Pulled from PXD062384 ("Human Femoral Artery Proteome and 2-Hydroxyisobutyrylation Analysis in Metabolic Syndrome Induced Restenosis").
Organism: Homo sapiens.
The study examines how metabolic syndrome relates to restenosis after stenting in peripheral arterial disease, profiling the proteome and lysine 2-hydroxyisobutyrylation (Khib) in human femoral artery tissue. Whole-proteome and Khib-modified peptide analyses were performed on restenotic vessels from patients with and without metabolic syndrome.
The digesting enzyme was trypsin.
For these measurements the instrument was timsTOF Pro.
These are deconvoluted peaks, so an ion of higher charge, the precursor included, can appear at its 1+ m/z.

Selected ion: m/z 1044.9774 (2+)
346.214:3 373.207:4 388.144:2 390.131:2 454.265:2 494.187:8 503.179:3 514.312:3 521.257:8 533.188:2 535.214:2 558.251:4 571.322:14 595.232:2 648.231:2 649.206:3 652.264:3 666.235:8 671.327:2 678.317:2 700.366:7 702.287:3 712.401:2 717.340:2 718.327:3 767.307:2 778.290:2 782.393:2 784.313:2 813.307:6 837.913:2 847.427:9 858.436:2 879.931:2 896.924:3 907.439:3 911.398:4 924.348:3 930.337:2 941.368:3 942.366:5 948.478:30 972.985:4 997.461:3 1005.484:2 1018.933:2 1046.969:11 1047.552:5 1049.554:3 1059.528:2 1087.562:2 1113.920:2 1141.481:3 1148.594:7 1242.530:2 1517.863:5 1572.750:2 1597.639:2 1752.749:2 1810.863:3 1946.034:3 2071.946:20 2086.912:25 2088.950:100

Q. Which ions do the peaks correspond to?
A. 571.322 is y5 | 700.366 is y6 +E | 847.427 is y7 +F | 948.478 is y8 +T | 1047.552 is y9 +V | 1148.594 is y10 +T | 1810.863 is y16 | 494.187 is b4 | 666.235 is b6 +GD | 813.307 is b7 +F | 941.368 is b8 +Q | 1141.481 is b10 +TV | 1242.530 is b11 +T | 896.924 is y16-H2O++ | 390.131 is b3-NH3 | 648.231 is b6-H2O | 649.206 is b6-NH3 | 924.348 is b8-NH3 | 2088.950 is precursor | 388.144 is internal DQSG

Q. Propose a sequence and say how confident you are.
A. YDQSGDFQTVTFEGPEIR - 0.99

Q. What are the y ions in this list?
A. y5, y6, y7, y8, y9, y10 and y16.

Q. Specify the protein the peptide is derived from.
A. Collagen alpha-1(XIV) chain (COL14A1, Q05707), residues 1333 to 1350.

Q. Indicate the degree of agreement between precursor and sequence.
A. The theoretical m/z is 1044.9791, which gives an error of -1.6 ppm.